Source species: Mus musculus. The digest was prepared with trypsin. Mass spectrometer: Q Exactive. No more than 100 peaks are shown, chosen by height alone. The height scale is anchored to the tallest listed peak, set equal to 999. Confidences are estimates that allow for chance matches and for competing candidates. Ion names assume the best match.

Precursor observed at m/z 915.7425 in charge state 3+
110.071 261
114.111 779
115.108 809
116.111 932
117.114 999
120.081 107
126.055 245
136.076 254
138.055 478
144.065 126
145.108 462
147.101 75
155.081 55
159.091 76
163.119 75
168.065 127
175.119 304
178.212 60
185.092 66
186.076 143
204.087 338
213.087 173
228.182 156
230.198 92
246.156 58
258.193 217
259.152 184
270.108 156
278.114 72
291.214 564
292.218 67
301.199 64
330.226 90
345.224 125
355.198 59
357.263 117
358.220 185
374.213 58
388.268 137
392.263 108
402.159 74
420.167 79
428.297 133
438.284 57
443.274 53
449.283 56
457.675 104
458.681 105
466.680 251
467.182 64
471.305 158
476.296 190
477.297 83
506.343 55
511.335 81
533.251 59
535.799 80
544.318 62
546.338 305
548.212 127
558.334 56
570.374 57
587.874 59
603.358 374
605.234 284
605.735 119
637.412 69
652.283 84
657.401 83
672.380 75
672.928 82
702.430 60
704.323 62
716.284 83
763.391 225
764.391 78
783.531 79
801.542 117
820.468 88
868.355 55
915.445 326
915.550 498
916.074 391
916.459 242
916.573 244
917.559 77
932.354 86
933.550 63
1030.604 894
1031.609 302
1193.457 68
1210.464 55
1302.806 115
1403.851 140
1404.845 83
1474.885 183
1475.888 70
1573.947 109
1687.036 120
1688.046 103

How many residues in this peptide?
22 amino acid residues.

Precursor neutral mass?
From (m/z − 1.00728) × 3 we get 2744.206 Da.

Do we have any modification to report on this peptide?
Yes. To report: an iTRAQ 4-plex tag on the N-terminus, oxidation on M2, carbamidomethylation on C17 and an iTRAQ 4-plex tag on K22.

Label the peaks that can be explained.
117.114: reporter ion, 116.111: reporter ion, 115.108: reporter ion, 114.111: reporter ion, 291.214: y1, 145.108: tag ion, 603.358: y5, 546.338: y4, 605.234: b9++, 110.071: imm. H, 136.076: imm. Y, 466.680: b7++, 763.391: y6, 270.108: internal GPD, 548.212: b8++, 605.735: b9++ isotope, 392.263: y2, 120.081: imm. F, 457.675: b7-H2O++, 932.354: b7, 652.283: b5-CH4SO, 716.284: b5, 764.391: y6 isotope, 402.159: b6++, 292.218: y1 isotope, 467.182: b7++ isotope, 449.283: y3, 868.355: b7-CH4SO

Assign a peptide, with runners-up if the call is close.
- (+144.10)-DM(+15.99)HGDSEYNIMFGPDIC(+57.02)GPGTK(+144.10), confident, 99%

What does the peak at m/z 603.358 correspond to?
It is y5 at m/z 603.358: the last 5 residues (GPGTK), charge 1+.

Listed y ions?
y1, y2, y3, y4, y5 and y6.